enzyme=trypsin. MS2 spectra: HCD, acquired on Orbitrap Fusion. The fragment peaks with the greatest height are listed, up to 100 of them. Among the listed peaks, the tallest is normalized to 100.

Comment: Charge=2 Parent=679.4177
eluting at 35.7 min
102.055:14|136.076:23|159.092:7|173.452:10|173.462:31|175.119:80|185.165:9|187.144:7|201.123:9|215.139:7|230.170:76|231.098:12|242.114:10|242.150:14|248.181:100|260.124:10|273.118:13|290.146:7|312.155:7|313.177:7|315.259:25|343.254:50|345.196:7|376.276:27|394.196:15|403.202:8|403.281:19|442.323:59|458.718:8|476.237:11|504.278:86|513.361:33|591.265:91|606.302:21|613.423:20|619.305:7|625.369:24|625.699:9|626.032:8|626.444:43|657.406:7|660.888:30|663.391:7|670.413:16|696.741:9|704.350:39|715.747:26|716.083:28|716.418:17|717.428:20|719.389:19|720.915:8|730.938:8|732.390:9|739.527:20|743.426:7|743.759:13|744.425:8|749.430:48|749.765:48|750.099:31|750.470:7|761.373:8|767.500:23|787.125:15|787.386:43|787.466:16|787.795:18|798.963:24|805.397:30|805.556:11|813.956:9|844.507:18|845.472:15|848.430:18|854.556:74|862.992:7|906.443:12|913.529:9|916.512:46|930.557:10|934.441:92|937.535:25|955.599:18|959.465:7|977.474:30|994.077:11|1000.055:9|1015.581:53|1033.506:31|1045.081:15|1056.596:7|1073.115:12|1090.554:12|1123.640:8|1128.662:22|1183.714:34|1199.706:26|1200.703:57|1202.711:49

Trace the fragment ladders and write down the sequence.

Since the precursor at m/z 679.4177 has charge 2+, its neutral mass is 1356.821 Da.

y series, reading in from the C-terminus, initial value water plus a proton (19.018):
y1 175.119: +156.101 = R
y2 290.146: +115.027 = D
y4 504.278: +214.132 = a gap consistent with L/I + T
y5 619.305: +115.027 = maybe D
y6 732.390: +113.085 = L/I
y7 845.472: +113.082 = L/I
y8 916.512: +71.040 = A
y9 1015.581: +99.069 = V
Intact peptide (MH+) less the final y ion: 342.25 = L/I with the terminal +229.16

b ladder from the N-terminus, baseline proton = 1.007:
b1 343.254: +342.247 = L/I with the terminal +229.16
b2 442.323: +99.069 = V
b3 513.361: +71.038 = A
b4 626.444: +113.083 = L/I
b5 739.527: +113.083 = L/I
b6 854.556: +115.029 = maybe D
b7 955.599: +101.043 = T
b9 1183.714: +228.115 = a gap consistent with D + L/I, or E + V
Between the last b ion and the whole peptide (MH+ - H2O): 156.10 = R

Across the two ladders, b 955.599 to the complement of y 290.146: 113.09 = L/I

These singly charged ions give only part of the sequence: (+229.16)-LVALL[115.029]TLDR. Any L could be I.

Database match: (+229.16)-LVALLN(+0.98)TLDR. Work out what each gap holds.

The gap of 115.029 is N(+0.98), calculated 115.027.
Whole peptide: calculated 1356.818 Da, measured 1356.821.

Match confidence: firm
Identified fragments: {"y1": 175.119, "tag ion": 230.170, "y2-NH3": 273.118, "y2": 290.146, "a1": 315.259, "b1": 343.254, "b2": 442.323, "y4": 504.278, "b3": 513.361, "y5": 619.305, "b4": 626.444, "precursor-H2O²⁺": 670.413, "y6": 732.390, "b5": 739.527, "y7": 845.472, "b6": 854.556, "y8": 916.512, "b7": 955.599, "y9": 1015.581, "b9": 1183.714}